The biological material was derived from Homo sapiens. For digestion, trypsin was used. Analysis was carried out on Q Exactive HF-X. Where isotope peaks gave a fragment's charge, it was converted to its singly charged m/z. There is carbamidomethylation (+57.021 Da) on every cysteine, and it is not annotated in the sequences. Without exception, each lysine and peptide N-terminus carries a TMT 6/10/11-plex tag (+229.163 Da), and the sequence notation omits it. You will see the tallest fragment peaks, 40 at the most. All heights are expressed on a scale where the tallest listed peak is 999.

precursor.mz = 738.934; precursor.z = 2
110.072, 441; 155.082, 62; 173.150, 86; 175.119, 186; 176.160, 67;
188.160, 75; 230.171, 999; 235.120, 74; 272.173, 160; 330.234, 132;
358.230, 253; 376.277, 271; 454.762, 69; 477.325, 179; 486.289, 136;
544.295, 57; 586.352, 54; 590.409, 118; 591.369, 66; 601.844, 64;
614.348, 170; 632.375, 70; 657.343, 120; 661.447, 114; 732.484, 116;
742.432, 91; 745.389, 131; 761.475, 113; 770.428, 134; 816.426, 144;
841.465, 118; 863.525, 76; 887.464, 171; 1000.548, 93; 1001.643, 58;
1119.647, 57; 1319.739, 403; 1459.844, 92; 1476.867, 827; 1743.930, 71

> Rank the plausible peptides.
QQQMAALTK (99%)

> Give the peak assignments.
tag ion at 230.171 | a1 at 330.234 | b1 at 358.230 | y1 at 376.277 | y2 at 477.325 | b2 at 486.289 | a3 at 586.352 | y3 at 590.409 | b3 at 614.348 | y4 at 661.447 | y5 at 732.484 | b4 at 745.389 | b5 at 816.426 | y6 at 863.525 | b6 at 887.464 | b7 at 1000.548 | y8 at 1119.647 | precursor at 1476.867

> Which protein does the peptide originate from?
Structural maintenance of chromosomes flexible hinge domain-containing protein 1 (SMCHD1, A6NHR9), residues 1620 to 1628.

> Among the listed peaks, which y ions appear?
y1, y2, y3, y4, y5, y6 and y8.

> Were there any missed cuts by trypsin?
There are none.

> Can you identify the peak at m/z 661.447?
It is y4 at m/z 661.447: the last 4 residues (ALTK), charge 1+.